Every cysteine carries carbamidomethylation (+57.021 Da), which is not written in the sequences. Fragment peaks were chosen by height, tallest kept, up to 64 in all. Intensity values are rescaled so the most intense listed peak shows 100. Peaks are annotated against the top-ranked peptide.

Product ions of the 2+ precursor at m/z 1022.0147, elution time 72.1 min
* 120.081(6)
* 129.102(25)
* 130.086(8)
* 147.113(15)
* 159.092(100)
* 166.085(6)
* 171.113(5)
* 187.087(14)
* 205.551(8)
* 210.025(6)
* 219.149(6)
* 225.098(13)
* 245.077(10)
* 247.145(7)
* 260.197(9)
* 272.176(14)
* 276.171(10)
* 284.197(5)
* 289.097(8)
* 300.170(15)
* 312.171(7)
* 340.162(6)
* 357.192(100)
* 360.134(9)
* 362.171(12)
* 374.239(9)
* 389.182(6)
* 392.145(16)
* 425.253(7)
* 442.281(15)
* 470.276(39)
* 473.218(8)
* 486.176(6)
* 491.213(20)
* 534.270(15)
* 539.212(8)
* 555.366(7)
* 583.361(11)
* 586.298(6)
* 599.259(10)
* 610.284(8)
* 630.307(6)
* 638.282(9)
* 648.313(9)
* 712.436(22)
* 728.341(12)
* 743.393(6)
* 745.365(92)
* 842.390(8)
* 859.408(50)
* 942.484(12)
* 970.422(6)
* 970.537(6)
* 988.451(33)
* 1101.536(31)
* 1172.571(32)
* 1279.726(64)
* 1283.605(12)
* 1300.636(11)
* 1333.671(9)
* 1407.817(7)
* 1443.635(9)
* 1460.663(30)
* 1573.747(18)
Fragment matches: 159.092 [imm(W)], 357.192 [b3], 745.365 [y6], 859.408 [y7], 470.276 [b4], 988.451 [y8], 1172.571 [y10], 1101.536 [y9], 1460.663 [y12], 129.102 [y1-H2O], 1573.747 [y13], 147.113 [y1], 534.270 [y4], 300.170 [internal-LW], 442.281 [a4], 272.176 [internal-LW-CO], 1283.605 [y11-NH3], 942.484 [b8], 728.341 [y6-NH3], 1300.636 [y11], 583.361 [b5], 599.259 [internal-PNCNL], 374.239 [y3], 360.134 [internal-CQA], 260.197 [y2], 648.313 [y5], 1443.635 [y12-NH3], 289.097 [internal-CQ], 473.218 [internal-LCQA], 130.086 [y1-NH3], 555.366 [a5], 486.176 [internal-NPNC], 743.393 [b6], 171.113 [b2]
Sequence: GLWILCQALENPNCNLK - 0.99
Share of listed intensity explained: 71%; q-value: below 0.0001; Source protein: NACHT, LRR and PYD domains-containing protein 7 (NLRP7, Q8WX94); Position in protein: 918-934; Precursor neutral mass: 2042.015 Da; Order taken from the database: G1-L2

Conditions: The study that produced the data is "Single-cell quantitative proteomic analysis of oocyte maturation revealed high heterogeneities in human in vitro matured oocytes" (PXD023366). Species of origin: Homo sapiens. Conditions of this sample: material: oocyte (single cell); time: metaphase II; treatment: in vitro maturation. Digestion was done with trypsin. Which instrument and fragmentation? Q Exactive HF and HCD.